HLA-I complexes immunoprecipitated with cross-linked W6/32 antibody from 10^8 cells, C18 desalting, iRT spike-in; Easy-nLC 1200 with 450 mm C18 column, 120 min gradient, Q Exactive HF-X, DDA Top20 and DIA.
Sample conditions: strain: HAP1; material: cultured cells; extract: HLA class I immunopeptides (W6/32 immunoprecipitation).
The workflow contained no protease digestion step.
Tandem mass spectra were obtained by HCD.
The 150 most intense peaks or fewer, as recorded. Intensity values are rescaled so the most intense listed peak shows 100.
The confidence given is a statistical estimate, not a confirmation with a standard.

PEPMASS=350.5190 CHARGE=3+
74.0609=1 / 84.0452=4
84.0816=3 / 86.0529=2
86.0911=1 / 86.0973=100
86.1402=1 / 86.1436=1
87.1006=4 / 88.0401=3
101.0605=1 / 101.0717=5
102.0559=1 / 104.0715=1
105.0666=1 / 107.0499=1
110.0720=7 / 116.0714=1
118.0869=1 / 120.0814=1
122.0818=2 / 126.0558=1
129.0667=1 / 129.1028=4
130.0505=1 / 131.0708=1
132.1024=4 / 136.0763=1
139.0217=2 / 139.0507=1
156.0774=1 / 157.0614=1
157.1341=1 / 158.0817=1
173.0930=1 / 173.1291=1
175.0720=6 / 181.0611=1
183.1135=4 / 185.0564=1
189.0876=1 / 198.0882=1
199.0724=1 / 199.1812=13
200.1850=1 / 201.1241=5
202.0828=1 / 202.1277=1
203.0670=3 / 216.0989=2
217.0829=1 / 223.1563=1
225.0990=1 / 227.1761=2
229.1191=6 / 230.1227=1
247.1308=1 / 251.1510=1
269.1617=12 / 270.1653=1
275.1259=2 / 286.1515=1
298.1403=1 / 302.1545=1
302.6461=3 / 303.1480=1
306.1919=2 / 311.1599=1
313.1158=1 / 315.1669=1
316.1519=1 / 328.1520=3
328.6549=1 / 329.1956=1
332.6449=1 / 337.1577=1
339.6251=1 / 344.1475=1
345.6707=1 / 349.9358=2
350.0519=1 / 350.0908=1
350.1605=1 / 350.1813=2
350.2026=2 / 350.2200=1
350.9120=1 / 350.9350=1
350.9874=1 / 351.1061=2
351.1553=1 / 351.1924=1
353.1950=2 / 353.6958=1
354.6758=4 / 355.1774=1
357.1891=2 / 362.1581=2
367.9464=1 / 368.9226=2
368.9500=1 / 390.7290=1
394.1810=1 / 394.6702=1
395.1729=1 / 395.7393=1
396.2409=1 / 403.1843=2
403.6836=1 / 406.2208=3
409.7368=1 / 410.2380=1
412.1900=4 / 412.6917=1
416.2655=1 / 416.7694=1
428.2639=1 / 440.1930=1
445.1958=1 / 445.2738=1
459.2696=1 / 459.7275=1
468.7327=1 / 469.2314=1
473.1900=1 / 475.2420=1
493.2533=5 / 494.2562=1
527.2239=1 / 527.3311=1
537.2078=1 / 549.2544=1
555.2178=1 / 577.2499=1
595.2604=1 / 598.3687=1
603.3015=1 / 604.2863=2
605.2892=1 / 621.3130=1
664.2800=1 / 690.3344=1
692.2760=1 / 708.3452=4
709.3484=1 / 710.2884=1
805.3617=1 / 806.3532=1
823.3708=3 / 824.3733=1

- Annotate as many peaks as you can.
  132.1024 (y1+), 269.1617 (y2+), 406.2208 (y3+), 493.2533 (y4+), 247.1308 (y4++), 621.3130 (y5+), 311.1599 (y5++), 708.3452 (y6+), 354.6758 (y6++), 823.3708 (y7+), 412.1900 (y7++), 468.7327 (y8++), 227.1761 (b2+), 459.7275 (b8++), 251.1510 (y2-H2O+), 475.2420 (y4-H2O+), 603.3015 (y5-H2O+), 604.2863 (y5-NH3+), 302.1545 (y5-H2O++), 302.6461 (y5-NH3++), 690.3344 (y6-H2O+), 345.6707 (y6-H2O++), 805.3617 (y7-H2O+), 806.3532 (y7-NH3+), 403.1843 (y7-H2O++), 199.1812 (a2+), 175.0720 (internal DS-CO), 185.0564 (internal DS-H2O), 198.0882 (internal SQ-H2O), 201.1241 (internal LD-CO), 203.0670 (internal DS), 216.0989 (internal SQ), 225.0990 (internal SH), 229.1191 (internal LD), 275.1259 (internal HH), 298.1403 (internal LDS-H2O), 316.1519 (internal LDS), 344.1475 (internal SHH-H2O), 362.1581 (internal SHH), 440.1930 (internal SQSH), 84.0452 (Imm-Q-NH3), 86.0973 (Imm-L/I), 88.0401 (Imm-D), 101.0717 (Imm-Q), 110.0720 (Imm-H), 87.1006 (Imm-L/I M+1), 200.1850 (a2+ M+1), 202.1277 (internal LD-CO M+1), 230.1227 (internal LD M+1), 270.1653 (y2+ M+1), 303.1480 (y5-NH3++ M+1), 355.1774 (y6++ M+1), 403.6836 (y7-H2O++ M+1), 412.6917 (y7++ M+1), 469.2314 (y8++ M+1), 494.2562 (y4+ M+1), 605.2892 (y5-NH3+ M+1), 709.3484 (y6+ M+1), 824.3733 (y7+ M+1)

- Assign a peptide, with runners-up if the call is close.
  LLDSQSHHL
ID confidence: 0.99
Competing matches: none

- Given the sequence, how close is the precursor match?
  Calculation gives m/z 350.5173, hence an error of +4.8 ppm.

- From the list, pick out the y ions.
  y1, y2, y3, y4, y5, y6, y7 and y8.

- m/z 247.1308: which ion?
  The peak at m/z 247.1308 is assigned to y4++, which represents the last 4 residues (SHHL), charge 2+.